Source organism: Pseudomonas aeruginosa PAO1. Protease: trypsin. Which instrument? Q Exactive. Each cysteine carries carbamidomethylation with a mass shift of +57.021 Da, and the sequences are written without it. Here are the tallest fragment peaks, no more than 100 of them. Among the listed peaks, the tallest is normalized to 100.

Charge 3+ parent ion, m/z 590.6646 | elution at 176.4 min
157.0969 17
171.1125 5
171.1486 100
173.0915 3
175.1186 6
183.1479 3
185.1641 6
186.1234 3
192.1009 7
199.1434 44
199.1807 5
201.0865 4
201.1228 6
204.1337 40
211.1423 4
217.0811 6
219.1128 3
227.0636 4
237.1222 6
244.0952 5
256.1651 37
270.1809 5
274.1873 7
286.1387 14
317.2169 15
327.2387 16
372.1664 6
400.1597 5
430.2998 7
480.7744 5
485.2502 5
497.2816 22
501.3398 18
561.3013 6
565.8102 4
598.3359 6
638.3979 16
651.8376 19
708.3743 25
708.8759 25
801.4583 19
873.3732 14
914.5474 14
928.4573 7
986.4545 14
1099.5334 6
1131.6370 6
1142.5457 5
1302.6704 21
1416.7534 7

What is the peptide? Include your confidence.
  VVGVLGDSELYHALLGK 0.99

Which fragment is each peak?
y2 at 204.13 | y3 at 317.22 | y4 at 430.30 | y5 at 501.34 | y6 at 638.40 | y7 at 801.46 | y8 at 914.55 | y10(2+) at 565.81 | y12 at 1302.67 | y12(2+) at 651.84 | y13(2+) at 708.37 | b2 at 199.14 | b3 at 256.17 | y2-H2O at 186.12 | a2 at 171.15 | int. VG at 157.10 | int. LG at 171.11 | int. SE at 217.08 | int. GVL at 270.18 | int. LGD at 286.14 | int. YHA at 372.17 | int. LYHA at 485.25 | y13(2+) isotope at 708.88